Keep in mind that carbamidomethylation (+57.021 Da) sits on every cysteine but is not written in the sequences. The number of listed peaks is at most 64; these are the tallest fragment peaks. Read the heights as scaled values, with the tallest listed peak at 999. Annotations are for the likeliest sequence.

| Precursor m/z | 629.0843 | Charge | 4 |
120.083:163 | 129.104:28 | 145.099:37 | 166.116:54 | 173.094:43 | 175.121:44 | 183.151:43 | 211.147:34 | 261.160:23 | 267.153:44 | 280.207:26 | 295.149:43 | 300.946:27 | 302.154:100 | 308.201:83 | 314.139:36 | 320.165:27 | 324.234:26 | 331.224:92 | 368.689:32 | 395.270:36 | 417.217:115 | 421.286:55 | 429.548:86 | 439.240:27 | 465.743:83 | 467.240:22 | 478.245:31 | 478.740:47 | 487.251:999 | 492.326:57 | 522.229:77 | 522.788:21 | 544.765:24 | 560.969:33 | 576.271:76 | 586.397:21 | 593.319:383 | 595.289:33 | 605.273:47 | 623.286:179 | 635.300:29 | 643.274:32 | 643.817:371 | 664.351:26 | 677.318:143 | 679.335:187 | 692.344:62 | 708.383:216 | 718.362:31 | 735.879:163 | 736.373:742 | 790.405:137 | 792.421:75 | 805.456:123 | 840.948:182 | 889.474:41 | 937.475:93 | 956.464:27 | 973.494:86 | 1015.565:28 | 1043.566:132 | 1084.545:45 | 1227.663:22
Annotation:
- y1+ +R, 175.12
- y2+ +R, 331.22
- y2++, 166.12
- y9+, 973.49
- y9++, 487.25
- y10++ +D, 544.77
- y11++ +T, 595.29
- y12++ +P, 643.82
- y12+++, 429.55
- y13++ +A, 679.34
- y14++ +L, 735.88
- y15++ +L, 792.42
- y16++ +P, 840.95
- y16+++, 560.97
- y17++ +P, 889.47
- y17+++, 593.32
- b5+, 623.29
- b6+ +L, 736.37
- b6++, 368.69
- b7++ +P, 417.22
- b8++ +P, 465.74
- b9+ +L, 1043.57
- y9-NH3+, 956.46
- y9-H2O++, 478.25
- y9-NH3++, 478.74
- y12-NH3++, 635.30
- b5-H2O+, 605.27
- b6-H2O+, 718.36
- a9+, 1015.57
- int(AT-CO), 145.10
- int(AT), 173.09
- int(LP-CO), 183.15
- int(LP), 211.15
- int(LPP), 308.20
- int(PTD), 314.14
- int(PLL), 324.23
- int(PLLA), 395.27
- int(LPPL), 421.29
- int(PPLLA), 492.33
Suggested sequence: RSYDTLPPLLAPTDPGSATNDRR
Chance of being right: 0.99
Elemental formula: C107H173N33O37
Monoisotopic mass: 2512.2670 Da
Precursor mass error: +16.3 ppm
Bonds covered: 12 of 22
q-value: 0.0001
From protein: 2,3-bisphosphoglycerate-dependent phosphoglycerate mutase (gpmA, A0A2R8A334)
Organism: Carnobacterium divergens

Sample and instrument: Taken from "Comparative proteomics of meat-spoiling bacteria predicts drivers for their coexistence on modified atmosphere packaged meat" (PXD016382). Sample conditions: material: bacterial cells; medium: meat simulation medium; time: exponential growth phase. The protease used was trypsin. Setup: Q Exactive HF-X, HCD.